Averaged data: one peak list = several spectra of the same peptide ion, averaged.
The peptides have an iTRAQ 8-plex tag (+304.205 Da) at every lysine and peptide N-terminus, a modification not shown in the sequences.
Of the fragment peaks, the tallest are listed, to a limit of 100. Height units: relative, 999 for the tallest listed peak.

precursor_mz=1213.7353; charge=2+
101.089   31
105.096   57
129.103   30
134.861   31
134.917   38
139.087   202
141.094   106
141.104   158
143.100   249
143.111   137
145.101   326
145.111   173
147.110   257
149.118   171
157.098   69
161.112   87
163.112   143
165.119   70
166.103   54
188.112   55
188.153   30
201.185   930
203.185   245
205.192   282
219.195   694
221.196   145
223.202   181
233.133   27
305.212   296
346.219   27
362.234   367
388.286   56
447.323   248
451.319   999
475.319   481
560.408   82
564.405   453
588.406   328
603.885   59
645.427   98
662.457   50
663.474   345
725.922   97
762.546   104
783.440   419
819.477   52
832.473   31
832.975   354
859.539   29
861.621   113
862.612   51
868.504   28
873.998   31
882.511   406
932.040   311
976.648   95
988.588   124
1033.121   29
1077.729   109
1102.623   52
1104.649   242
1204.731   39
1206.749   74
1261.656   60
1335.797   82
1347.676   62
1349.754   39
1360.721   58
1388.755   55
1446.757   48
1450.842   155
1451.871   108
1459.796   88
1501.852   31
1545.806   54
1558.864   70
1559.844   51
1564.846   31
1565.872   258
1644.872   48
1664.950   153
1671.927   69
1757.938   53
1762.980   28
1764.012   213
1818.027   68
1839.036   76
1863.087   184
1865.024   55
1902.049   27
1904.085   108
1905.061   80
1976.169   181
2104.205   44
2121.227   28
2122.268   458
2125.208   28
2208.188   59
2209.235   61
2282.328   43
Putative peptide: GLIGKEEDDVVVIK, very strong
Mods: only the fixed ones
Molecular formula: C88[13C]21H188N25[15N]3O32
Intensity explained: 48%
From protein: Transcription elongation factor GreA (greA, P0A6W5)
Position in protein: 129-142
Organism: Escherichia coli
Residues whose order the peaks leave open: none
Assigned peaks: y(1) (451.319) | b(2) (475.319) | y(2) (564.405) | b(9)++ (783.440) | b(11)++ (882.511) | b(1) (362.234) | b(10)++ (832.975) | y(3) (663.474) | b(3) (588.406) | b(12)++ (932.040) | cleaved tag (305.212) | b(9) (1565.872) | a(2) (447.323) | b(11) (1764.012) | b(12) (1863.087) | b(13) (1976.169) | b(8) (1450.842) | b(10) (1664.950) | b(13)++ (988.588) | y(5) (861.621) | b(5) (1077.729) | y(4) (762.546) | b(4) (645.427) | b(8)++ (725.922) | y(6) (976.648) | a(3) (560.408) | b(7) (1335.797) | y(5) iso1 (862.612) | p-H2O++ (1204.731) | y(9) (1349.754) | b(11)-NH3++ (873.998) | y(13)++ (1033.121)

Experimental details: Species sampled: Escherichia coli. Fragmentation technique: HCD.